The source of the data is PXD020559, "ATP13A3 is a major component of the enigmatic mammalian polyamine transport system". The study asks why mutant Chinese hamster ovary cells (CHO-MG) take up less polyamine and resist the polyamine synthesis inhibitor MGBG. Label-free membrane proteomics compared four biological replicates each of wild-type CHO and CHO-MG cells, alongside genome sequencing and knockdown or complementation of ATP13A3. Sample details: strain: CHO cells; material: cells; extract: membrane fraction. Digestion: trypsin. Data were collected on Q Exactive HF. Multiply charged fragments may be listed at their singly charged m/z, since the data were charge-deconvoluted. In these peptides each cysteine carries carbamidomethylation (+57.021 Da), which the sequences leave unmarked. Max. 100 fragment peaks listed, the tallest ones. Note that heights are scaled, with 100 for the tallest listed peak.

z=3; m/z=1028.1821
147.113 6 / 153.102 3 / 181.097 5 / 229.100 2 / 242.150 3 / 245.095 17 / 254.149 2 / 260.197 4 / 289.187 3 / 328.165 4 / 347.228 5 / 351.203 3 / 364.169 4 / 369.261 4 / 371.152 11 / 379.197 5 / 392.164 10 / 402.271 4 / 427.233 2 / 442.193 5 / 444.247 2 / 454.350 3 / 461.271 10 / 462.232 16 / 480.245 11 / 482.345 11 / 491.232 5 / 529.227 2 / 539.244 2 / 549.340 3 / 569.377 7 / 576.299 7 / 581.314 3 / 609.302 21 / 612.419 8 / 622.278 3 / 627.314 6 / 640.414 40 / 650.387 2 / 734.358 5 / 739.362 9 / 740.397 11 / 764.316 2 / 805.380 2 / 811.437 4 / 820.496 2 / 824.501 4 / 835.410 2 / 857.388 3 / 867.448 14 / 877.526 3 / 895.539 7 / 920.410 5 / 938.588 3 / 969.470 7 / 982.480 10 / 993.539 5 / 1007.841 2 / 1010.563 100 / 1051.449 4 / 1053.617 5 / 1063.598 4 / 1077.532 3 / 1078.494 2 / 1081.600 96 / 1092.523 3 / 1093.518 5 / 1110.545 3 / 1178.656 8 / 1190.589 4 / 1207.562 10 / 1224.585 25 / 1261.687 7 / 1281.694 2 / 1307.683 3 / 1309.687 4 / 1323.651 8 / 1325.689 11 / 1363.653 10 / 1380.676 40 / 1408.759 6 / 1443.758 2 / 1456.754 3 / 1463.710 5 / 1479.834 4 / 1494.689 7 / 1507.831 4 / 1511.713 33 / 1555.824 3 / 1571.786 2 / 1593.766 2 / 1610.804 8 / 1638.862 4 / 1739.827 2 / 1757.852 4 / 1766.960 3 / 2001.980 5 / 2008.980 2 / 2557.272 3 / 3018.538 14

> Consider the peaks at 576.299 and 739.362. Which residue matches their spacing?
The two peaks differ by 163.063; this matches tyrosine (Y), residue mass 163.063.

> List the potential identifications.
RVIISAPSADAPM[+15.9949]FVMGVNQDKYDNSLK [99%]

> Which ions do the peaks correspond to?
| m/z | ion |
|---|---|
| 1010.563 | b10 |
| 1081.600 | b11 |
| 640.414 | b6 |
| 1380.676 | y12 |
| 1511.713 | y13 |
| 1224.585 | y10 |
| 245.095 | int(PM[+15.9949]) |
| 1325.689 | b13 |
| 482.345 | b4 |
| 392.164 | int(PM[+15.9949]F) |
| 982.480 | y8 |
| 1207.562 | y10-NH3 |
| 1363.653 | y12-NH3 |
| 461.271 | y4 |
| 739.362 | y6 |
| 1178.656 | b12 |
| 612.419 | a6 |
| 1323.651 | y11 |
| 1494.689 | y13-NH3 |
| 576.299 | y5 |
| 1261.687 | b13-CH4SO |
| 569.377 | b5 |
| 895.539 | b9 |
| 1408.759 | b14-CH4SO |
| 147.113 | y1 |
| 442.193 | int(PSADA) |
| 993.539 | b10-NH3 |
| 1093.518 | y9-NH3 |
| 491.232 | int(PM[+15.9949]FV) |
| 347.228 | y3 |
| 1463.710 | y27++ |
| 260.197 | y2 |
| 1507.831 | b15-CH4SO |
| 1757.852 | y15 |
| 369.261 | b3 |
| 1063.598 | b11-H2O |
| 824.501 | b8 |
| 1638.862 | b16-CH4SO |
| 1307.683 | b13-H2O |
| 1110.545 | y9 |
| 454.350 | a4 |
| 1092.523 | y9-H2O |
| 581.314 | b12-NH3++ |
| 877.526 | b9-H2O |
| 539.244 | int(PSADAP) |
| 2008.980 | y18-CH4SO |
| 1593.766 | y14-NH3 |
| 444.247 | y4-NH3 |